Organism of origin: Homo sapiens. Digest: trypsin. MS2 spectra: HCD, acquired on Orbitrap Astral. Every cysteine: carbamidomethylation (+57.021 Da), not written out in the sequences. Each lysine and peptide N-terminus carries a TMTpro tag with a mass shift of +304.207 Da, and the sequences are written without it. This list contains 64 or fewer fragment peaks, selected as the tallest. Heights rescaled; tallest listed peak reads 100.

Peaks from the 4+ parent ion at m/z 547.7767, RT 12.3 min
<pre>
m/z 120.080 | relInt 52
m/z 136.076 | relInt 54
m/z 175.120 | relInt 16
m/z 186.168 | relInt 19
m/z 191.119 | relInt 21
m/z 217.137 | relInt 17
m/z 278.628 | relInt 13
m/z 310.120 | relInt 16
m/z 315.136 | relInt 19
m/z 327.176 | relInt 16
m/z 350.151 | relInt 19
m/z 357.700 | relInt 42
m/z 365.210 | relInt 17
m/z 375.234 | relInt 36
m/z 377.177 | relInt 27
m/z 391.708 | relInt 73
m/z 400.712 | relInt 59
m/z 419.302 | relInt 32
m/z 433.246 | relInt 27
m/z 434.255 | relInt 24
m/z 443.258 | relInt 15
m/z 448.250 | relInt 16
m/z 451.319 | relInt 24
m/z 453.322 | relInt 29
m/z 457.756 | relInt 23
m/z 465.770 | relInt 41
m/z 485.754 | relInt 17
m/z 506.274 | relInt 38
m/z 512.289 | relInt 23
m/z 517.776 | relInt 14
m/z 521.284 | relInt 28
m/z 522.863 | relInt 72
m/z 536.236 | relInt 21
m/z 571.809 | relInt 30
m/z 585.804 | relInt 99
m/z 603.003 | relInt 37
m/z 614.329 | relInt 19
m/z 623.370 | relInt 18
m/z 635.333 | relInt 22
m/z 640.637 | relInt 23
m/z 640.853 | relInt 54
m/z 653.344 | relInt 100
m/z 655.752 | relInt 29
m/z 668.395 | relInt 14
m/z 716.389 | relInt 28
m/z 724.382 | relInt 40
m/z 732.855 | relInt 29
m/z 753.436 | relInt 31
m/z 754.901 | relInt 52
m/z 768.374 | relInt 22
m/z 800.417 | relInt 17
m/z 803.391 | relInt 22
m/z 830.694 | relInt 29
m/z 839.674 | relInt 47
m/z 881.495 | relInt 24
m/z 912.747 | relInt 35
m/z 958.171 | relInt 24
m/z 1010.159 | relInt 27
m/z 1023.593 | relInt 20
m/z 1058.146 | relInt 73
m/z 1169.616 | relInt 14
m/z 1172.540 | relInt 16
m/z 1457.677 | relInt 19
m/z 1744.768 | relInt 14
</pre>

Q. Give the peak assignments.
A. y1 175.120; y3 375.234; y4 506.274; y5 653.344; y5^2 327.176; y6 724.382; b3 614.329; b5 800.417; b5^2 400.712; b7^2 521.284; b8^2 585.804; b10^2 732.855; b11^2 768.374; y5-18 635.333; y12-18 1457.677; b5-18^2 391.708; b6-18^2 448.250; b7-18^2 512.289; int. MAF 350.151; F immonium 120.080; Y immonium 136.076

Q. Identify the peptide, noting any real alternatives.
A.
1. DGHVSLQEYMAFMISR (prob. 99%)

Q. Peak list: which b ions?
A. b3, b5, b7, b8, b10 and b11.

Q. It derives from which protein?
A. Spectrin alpha chain, non-erythrocytic 1 (SPTAN1, Q13813), residues 2383 to 2398.